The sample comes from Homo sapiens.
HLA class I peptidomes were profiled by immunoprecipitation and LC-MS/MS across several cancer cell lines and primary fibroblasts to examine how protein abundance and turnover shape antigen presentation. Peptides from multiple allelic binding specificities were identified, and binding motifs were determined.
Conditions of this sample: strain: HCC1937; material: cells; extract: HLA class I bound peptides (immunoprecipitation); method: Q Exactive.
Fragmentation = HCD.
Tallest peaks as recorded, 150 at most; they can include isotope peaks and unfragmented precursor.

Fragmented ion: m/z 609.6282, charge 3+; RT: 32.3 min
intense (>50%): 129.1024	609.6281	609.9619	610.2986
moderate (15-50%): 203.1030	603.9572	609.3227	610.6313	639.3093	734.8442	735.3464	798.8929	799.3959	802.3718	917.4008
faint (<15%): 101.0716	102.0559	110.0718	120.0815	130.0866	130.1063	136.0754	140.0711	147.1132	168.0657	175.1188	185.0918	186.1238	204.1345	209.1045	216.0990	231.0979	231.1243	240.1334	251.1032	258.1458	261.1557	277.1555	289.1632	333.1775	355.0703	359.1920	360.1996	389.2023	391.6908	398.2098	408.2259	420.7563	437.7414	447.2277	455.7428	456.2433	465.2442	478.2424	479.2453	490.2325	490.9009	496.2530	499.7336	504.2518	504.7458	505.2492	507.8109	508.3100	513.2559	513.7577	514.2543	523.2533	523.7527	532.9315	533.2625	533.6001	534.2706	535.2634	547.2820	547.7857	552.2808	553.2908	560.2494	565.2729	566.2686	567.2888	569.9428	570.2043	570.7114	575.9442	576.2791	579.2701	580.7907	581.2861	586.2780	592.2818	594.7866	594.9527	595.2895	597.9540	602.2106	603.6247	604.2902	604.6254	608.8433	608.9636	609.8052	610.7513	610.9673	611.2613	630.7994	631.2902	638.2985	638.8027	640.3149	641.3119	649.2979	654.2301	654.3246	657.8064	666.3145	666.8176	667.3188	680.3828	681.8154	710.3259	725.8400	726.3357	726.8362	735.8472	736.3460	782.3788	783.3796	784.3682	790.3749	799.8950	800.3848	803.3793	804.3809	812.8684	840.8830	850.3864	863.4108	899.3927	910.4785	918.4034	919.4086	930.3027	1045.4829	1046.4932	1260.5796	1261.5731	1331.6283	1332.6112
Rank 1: TEKHASQKDYSSGFGGK (prob. 99%)
Molecular formula: C78H119N23O28 | Monoisotopic mass: 1825.8595 Da | Error: +1.8 ppm | Source protein: Src substrate cortactin (CTTN, Q14247) | Protein's organism: Homo sapiens | Measured neutral mass: 1825.863 Da | Order not shown by the fragments: none
Identified fragments: 147.1132 (y1), 204.1345 (y2), 261.1557 (y3), 408.2259 (y4), 465.2442 (y5), 552.2808 (y6), 639.3093 (y7), 802.3718 (y8), 917.4008 (y9), 1045.4829 (y10), 523.2533 (y10^2), 1260.5796 (y12), 630.7994 (y12^2), 1331.6283 (y13), 666.3145 (y13^2), 734.8442 (y14^2), 490.2325 (y14^3), 798.8929 (y15^2), 532.9315 (y15^3), 863.4108 (y16^2), 575.9442 (y16^3), 231.0979 (b2), 359.1920 (b3), 496.2530 (b4), 567.2888 (b5), 654.3246 (b6), 782.3788 (b7), 391.6908 (b7^2), 910.4785 (b8), 455.7428 (b8^2), 513.2559 (b9^2), 594.7866 (b10^2), 638.2985 (b11^2), 681.8154 (b12^2), 710.3259 (b13^2), 840.8830 (b16^2), 129.1024 (y1-H2O), 130.0866 (y1-NH3), 186.1238 (y2-H2O), 784.3682 (y8-H2O), 899.3927 (y9-H2O), 657.8064 (y13-NH3^2), 725.8400 (y14-H2O^2), 726.3357 (y14-NH3^2), 790.3749 (y15-NH3^2), 478.2424 (b4-H2O), 447.2277 (b8-NH3^2), 504.2518 (b9-H2O^2), 504.7458 (b9-NH3^2), 586.2780 (b10-NH3^2), 203.1030 (a2), 603.6247 (parent-H2O^3), 603.9572 (parent-NH3^3), 609.6281 (parent^3), 209.1045 (HA internal), 216.0990 (SQ internal), 240.1334 (EK-H2O internal), 251.1032 (YS internal), 258.1458 (EK internal), 101.0716 (imm(Q)), 102.0559 (imm(E)), 110.0718 (imm(H)), 120.0815 (imm(F)), 136.0754 (imm(Y)), 130.1063 (y1-H2O+i), 456.2433 (b8^2+i), 479.2453 (b4-H2O+i), 505.2492 (b9-NH3^2+i), 513.7577 (b9^2+i), 514.2543 (b9^2+2i), 523.7527 (y10^2+i), 533.2625 (y15^3+i), 533.6001 (y15^3+2i), 576.2791 (y16^3+i), 604.2902 (parent-NH3^3+i), 604.6254 (parent-NH3^3+2i), 609.9619 (parent^3+i), 610.2986 (parent^3+2i), 610.6313 (parent^3+3i), 638.8027 (b11^2+i), 640.3149 (y7+i), 666.8176 (y13^2+i), 667.3188 (y13^2+2i), 726.8362 (y14-NH3^2+i), 735.3464 (y14^2+i), 735.8472 (y14^2+2i), 736.3460 (y14^2+3i), 783.3796 (b7+i), 799.3959 (y15^2+i), 799.8950 (y15^2+2i), 803.3793 (y8+i), 804.3809 (y8+2i), 918.4034 (y9+i), 919.4086 (y9+2i), 1046.4932 (y10+i), 1261.5731 (y12+i)